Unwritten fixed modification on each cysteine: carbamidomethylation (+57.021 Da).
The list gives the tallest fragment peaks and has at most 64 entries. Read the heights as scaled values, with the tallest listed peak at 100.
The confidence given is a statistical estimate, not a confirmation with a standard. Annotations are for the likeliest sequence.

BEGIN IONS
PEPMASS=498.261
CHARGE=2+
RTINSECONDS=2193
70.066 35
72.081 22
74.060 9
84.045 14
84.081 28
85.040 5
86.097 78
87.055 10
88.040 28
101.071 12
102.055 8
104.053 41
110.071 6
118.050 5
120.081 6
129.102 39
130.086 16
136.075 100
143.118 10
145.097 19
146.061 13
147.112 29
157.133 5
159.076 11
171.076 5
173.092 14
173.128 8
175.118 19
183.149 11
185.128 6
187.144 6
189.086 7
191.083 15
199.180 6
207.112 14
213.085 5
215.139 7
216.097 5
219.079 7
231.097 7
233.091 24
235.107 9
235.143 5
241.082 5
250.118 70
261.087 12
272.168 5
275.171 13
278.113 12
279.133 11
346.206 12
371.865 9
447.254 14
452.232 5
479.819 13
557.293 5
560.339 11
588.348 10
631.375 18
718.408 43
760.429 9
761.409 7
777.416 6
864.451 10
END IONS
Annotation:
147.112,y1
275.171,y3
346.206,y4
447.254,y5
560.339,y6
631.375,y7
718.408,y8
278.113,b2
129.102,y1-H2O
130.086,y1-NH3
864.451,y9-NH3
261.087,b2-NH3
87.055,a1
250.118,a2
145.097,internal TA-CO
157.133,internal AL-CO
159.076,internal SA
173.092,internal TA
185.128,internal AL
187.144,internal LT-CO
215.139,internal LT
74.060,T immonium
84.081,K-NH3 immonium
86.097,L/I immonium
136.075,Y immonium
Putative peptide: NYSALTAGAK
Estimated probability: 0.99
PTMs: none | Chemical formula: C43H70N12O15 | Monoisotopic mass: 994.5084 Da | Intensity explained: 57% | Cleavages seen: 7 of 9 | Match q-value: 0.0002 | From protein: Chromo domain-containing protein 1 (CHD1, P32657) | Protein positions: 633-642

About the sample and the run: The sample was sourced from Saccharomyces cerevisiae. Recorded for this sample: strain: S288c (ATCC 204508); material: tryptic digest of whole cells with spiked-in protein digests; spike-in mixture: sample 1. Digestion was done with trypsin. Setup: Q Exactive, HCD.